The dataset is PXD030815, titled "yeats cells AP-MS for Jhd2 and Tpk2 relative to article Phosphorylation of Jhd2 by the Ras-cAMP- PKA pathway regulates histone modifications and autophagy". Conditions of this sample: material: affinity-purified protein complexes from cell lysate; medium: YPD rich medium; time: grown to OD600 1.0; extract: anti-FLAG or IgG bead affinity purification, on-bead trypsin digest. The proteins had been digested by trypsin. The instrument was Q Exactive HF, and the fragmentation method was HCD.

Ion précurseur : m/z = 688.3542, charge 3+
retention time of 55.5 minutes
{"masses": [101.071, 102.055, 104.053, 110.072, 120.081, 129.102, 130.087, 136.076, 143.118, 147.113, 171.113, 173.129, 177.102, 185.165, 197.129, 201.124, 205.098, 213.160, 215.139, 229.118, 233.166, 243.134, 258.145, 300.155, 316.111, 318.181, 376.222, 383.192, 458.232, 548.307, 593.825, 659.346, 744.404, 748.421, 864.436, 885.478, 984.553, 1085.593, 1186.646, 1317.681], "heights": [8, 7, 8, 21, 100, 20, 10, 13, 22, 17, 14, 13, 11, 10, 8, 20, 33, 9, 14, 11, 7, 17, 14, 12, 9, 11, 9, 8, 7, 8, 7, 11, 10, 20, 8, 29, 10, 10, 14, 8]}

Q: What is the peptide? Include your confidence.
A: {"FGIEEGLMTTVHSLTATQK": 0.99}

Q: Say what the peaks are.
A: {"immonium Q": 101.071, "immonium E": 102.055, "immonium M": 104.053, "immonium H": 110.072, "immonium F": 120.081, "y_1-H2O": 129.102, "y_1-NH3": 130.087, "internal-GI-CO": 143.118, "y_1": 147.113, "internal-GI": 171.113, "internal-TV-CO": 173.129, "a_2": 177.102, "internal-LT-H2O": 197.129, "internal-TV": 201.124, "b_2": 205.098, "internal-LT": 215.139, "internal-IE": 243.134, "y_2-NH3": 258.145, "internal-GIE": 300.155, "b_3": 318.181, "y_3": 376.222, "y_5": 548.307, "y_11^2": 593.825, "y_12^2": 659.346, "y_14^2": 744.404, "y_7": 748.421, "y_16-H2O^2": 864.436, "y_8": 885.478, "y_9": 984.553, "y_10": 1085.593, "y_11": 1186.646, "y_12": 1317.681}

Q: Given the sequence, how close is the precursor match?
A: Since the calculated m/z is 688.3541, the error works out to +0.1 ppm.